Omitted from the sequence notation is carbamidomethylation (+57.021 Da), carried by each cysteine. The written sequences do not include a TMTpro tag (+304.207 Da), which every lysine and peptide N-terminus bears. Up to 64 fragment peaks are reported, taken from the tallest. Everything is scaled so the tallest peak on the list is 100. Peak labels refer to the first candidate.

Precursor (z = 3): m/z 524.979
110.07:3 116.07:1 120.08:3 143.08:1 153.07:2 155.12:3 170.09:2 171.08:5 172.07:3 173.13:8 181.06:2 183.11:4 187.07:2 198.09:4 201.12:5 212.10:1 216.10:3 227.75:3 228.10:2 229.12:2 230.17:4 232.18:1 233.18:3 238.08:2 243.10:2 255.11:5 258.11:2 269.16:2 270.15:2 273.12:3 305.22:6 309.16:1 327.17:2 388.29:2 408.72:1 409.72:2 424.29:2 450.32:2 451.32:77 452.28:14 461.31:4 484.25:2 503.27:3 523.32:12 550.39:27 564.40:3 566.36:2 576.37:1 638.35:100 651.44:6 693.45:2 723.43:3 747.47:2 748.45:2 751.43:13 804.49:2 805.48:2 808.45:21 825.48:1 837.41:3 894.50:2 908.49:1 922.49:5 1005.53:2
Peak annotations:
mz,ion
451.32,y1+ +K
550.39,y2+ +V
651.44,y3+ +T
452.28,b1+ +F
523.32,b2+ +A
638.35,b3+ +D
751.43,b4+ +I
808.45,b5+ +G
922.49,b6+ +N
747.47,y4-H2O+
748.45,y4-NH3+
804.49,y5-H2O+
805.48,y5-NH3+
1005.53,b7-H2O+
424.29,a1+
723.43,a4+
894.50,a6+
172.07,internal-GN
173.13,internal-TV-CO
183.11,internal-TV-H2O
187.07,internal-AD
198.09,internal-NT-H2O
201.12,internal-TV
216.10,internal-NT
229.12,internal-DI
255.11,internal-GNT-H2O
273.12,internal-GNT
120.08,F immonium
305.22,intact tag
Possible sequences:
  FADIGNTVK (secure, 99%)
Modified residues: only the fixed ones
Chemical formula: C59[13C]14H119N13[15N]4O20
Calculated monoisotopic mass: 1571.9168 Da
Explained intensity: 81%
Backbone bonds with an ion: 8 of 8
Species: Homo sapiens
Observed mass: 1571.915 Da
Stretches of unproven order: none

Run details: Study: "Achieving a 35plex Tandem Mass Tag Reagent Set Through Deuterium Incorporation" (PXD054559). The sample was prepared from Homo sapiens. Sample conditions: material: cells. Digestion was done with trypsin. Precursor fragmentation: HCD.